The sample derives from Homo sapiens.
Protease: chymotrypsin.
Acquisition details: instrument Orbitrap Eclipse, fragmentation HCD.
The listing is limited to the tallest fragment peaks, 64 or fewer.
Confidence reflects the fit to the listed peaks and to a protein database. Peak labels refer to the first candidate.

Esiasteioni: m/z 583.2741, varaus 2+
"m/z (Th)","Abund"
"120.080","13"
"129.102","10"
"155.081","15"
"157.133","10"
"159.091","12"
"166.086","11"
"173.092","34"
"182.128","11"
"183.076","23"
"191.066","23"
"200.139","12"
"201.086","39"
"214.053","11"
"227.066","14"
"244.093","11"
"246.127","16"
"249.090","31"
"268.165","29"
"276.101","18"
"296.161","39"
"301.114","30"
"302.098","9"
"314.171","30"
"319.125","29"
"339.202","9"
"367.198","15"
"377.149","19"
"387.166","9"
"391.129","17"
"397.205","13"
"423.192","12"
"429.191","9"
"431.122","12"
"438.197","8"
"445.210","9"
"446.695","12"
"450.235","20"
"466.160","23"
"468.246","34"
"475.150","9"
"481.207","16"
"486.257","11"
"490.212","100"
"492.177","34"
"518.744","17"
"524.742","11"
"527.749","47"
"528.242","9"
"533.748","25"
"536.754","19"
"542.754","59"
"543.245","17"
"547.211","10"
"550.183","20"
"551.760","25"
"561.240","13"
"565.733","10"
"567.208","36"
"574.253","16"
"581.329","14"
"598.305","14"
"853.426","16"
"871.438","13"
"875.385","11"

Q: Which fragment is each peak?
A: {"173.092": "a2", "183.076": "b2-H2O", "191.066": "y2", "201.086": "b2", "296.161": "b3-H2O", "301.114": "y3-H2O", "302.098": "y3-NH3", "314.171": "b3", "319.125": "y3", "367.198": "b4-H2O", "377.149": "int. TM(+15.99)Q", "391.129": "int. M(+15.99)QD", "466.160": "y4", "468.246": "b5-H2O", "486.257": "b5", "492.177": "int. TM(+15.99)QD", "550.183": "y5-NH3", "567.208": "y5", "581.329": "b6-H2O"}

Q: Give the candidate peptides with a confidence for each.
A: EALATITM(+15.99)QDG
ID confidence: almost certain, 99%
Alternatives: nothing close

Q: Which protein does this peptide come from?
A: Myelin and lymphocyte protein (MAL, P21145), residues 106 to 116.

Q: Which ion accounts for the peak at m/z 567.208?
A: The ion at m/z 567.208 is y5, corresponding to the last 5 residues (TMQDG), charge 1+.

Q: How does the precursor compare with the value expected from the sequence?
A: m/z calculated: 583.2739. Resulting error: +0.3 ppm.